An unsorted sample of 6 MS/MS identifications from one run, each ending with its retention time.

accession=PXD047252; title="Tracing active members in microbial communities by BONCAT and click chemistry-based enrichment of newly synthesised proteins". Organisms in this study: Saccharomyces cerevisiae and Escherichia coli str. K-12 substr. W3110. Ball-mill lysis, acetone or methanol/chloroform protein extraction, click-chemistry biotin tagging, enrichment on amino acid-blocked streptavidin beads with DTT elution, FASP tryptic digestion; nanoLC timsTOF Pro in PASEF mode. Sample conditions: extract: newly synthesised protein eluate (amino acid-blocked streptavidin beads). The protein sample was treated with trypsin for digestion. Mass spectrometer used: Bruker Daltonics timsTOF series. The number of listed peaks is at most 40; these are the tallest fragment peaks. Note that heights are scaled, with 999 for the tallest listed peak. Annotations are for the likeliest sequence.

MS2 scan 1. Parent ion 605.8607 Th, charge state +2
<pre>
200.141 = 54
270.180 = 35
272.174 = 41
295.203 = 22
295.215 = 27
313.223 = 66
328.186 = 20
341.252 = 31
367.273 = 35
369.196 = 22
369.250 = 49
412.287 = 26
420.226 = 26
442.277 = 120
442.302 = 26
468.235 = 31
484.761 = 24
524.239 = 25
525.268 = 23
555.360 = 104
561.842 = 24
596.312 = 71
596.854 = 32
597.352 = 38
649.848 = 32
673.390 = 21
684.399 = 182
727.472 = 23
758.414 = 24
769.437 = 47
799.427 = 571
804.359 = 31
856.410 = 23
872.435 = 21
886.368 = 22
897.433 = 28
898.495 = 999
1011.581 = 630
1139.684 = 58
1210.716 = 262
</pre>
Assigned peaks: {"272.17": "y2", "442.28": "y4", "555.36": "y5", "684.40": "y6", "799.43": "y7", "898.50": "y8", "1011.58": "y9", "1139.68": "y10", "200.14": "b2", "313.22": "b3", "412.29": "b4", "769.44": "b7", "295.22": "b3-H2O", "596.85": "prec-H2O++", "597.35": "prec-NH3++", "1210.72": "prec", "328.19": "internal IVD", "341.25": "internal KIV"}
Hits:
- AKIVDEIGLPR: 99%
RT (min): 27.7

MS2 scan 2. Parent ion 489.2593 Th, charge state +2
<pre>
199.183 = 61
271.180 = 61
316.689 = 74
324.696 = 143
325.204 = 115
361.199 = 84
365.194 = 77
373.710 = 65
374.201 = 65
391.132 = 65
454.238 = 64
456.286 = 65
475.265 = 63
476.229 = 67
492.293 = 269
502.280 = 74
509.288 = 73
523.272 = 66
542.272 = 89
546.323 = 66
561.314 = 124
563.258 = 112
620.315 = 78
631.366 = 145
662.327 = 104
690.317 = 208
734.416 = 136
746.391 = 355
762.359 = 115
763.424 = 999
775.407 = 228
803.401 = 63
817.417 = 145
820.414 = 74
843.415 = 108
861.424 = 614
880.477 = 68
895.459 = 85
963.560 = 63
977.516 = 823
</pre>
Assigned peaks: {"492.29": "y4", "324.70": "y5++", "763.42": "y6", "690.32": "b6", "803.40": "b7", "271.18": "y2-NH3", "475.27": "y4-NH3", "631.37": "y5-NH3", "746.39": "y6-NH3", "861.42": "y7-NH3", "662.33": "a6", "775.41": "a7", "977.52": "prec", "361.20": "internal RGF"}
Hits:
- VDDRGFIR: 99%
RT (min): 24.7

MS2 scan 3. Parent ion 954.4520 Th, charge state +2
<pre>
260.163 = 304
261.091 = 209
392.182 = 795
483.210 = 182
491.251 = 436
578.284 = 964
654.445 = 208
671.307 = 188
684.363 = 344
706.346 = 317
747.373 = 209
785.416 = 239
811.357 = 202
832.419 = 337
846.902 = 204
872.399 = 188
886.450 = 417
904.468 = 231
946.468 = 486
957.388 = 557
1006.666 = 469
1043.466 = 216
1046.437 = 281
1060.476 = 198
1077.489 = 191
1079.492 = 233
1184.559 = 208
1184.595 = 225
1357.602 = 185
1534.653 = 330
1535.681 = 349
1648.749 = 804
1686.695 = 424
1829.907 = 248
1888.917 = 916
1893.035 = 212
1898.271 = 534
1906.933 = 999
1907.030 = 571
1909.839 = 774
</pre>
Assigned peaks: {"260.16": "y2", "747.37": "y6", "1077.49": "y9", "392.18": "b3", "491.25": "b4", "578.28": "b5", "1535.68": "b14", "1648.75": "b15", "1043.47": "b10-NH3"}
Hits:
- YVEVSPGVNDTMENLLQ: 99%
RT (min): 46.9

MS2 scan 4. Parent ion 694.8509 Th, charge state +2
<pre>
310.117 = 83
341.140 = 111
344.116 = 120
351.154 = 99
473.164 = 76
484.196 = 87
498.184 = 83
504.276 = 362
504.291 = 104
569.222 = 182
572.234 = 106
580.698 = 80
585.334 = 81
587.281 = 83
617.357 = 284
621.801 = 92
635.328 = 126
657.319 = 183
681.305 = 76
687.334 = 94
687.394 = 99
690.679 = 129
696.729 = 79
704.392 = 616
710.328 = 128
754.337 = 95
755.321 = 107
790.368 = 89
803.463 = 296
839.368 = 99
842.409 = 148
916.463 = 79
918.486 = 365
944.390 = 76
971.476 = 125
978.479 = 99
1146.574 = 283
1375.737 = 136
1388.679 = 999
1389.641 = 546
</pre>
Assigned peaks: {"504.28": "y5", "617.36": "y6", "704.39": "y7", "803.46": "y8", "918.49": "y9", "1146.57": "y12", "635.33": "b13++", "569.22": "b6-NH3", "754.34": "b8-H2O", "755.32": "b8-NH3"}
Hits:
- LEGGNDVSLKAGQT: 99%
RT (min): 20.9

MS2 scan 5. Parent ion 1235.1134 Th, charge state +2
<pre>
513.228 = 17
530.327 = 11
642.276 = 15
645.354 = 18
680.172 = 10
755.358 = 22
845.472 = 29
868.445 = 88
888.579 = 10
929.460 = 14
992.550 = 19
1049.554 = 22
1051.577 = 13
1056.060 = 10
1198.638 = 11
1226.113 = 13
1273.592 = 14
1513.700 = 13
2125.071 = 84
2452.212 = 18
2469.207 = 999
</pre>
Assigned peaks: {"530.33": "y5", "645.35": "y6", "845.47": "y8", "992.55": "y9", "1049.55": "y10", "2125.07": "y19", "513.23": "b6", "642.28": "b7", "755.36": "b8", "868.45": "b9", "1273.59": "b12", "1226.11": "prec-H2O++", "2469.21": "prec"}
Hits:
- GESAPAELLFEEFGFTVDNVVAK: 99%
RT (min): 59.8

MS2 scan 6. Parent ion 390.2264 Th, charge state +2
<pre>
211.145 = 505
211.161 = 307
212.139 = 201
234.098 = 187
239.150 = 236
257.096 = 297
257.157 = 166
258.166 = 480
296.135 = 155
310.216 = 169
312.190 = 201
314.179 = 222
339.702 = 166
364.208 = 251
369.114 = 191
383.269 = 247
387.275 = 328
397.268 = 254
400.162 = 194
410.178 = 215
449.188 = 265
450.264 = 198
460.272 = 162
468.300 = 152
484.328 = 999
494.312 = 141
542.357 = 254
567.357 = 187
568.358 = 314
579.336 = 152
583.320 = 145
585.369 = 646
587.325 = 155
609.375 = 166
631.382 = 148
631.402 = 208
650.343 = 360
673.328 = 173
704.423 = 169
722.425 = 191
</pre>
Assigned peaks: {"387.28": "y3", "484.33": "y4", "585.37": "y5", "722.43": "y6", "296.14": "b3", "257.16": "y2-NH3", "567.36": "y5-H2O", "704.42": "y6-H2O", "587.33": "b6-H2O", "312.19": "internal TPL"}
Hits:
- GHTPLVR: 95%
RT (min): 14.9